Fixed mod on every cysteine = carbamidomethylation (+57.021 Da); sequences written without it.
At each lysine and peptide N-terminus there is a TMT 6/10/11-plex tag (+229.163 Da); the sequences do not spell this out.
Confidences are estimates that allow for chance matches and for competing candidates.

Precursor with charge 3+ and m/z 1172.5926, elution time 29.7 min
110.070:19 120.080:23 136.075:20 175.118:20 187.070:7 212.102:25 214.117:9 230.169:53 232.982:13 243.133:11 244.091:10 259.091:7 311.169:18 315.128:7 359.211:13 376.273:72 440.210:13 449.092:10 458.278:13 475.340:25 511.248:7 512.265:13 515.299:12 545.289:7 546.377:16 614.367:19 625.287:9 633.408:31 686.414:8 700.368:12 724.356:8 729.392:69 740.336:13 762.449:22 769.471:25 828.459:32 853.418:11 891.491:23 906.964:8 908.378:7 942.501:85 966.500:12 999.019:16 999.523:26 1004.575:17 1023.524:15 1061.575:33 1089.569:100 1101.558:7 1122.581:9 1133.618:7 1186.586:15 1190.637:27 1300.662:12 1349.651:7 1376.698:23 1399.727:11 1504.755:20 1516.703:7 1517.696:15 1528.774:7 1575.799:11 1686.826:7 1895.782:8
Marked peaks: b(8) 1089.57 | b(7) 942.50 | y(1) 376.27 | b(5) 729.39 | whole tag 230.17 | a(8) 1061.58 | b(6) 828.46 | y(4) 633.41 | y(9) 1190.64 | y(2) 475.34 | int. PN 212.10 | y(11) 1376.70 | y(6) 891.49 | imm F 120.08 | y(5) 762.45 | y(13) 1504.76 | b(4) 614.37 | int. PNV 311.17 | y(7) 1004.58 | y(3) 546.38 | int. PNVE 440.21 | b(2) 458.28 | b(1) 359.21 | b(3) 515.30 | b(10) 1300.66 | y(14) 1575.80 | b(11) 1399.73 | int. EL 243.13 | int. GEG 244.09 | int. PNVEAN 625.29 | int. VN 214.12 | b(12) 1528.77 | int. GE 187.07 | y(8) 1133.62 | y(15)-NH3 1686.83 | int. EAN 315.13 | int. EE 259.09 | int. PNVEA 511.25
Peptide candidates: {"EVGVDVNFPNVEANVQAGAGEGELEESAVK": 0.99}
Chemical formula: C146[13C]8H245N37[15N]2O54
Monoisotopic mass: 3514.7833 Da
Share of listed intensity explained: 73%

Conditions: The digesting enzyme was trypsin. Fragmentation by HCD.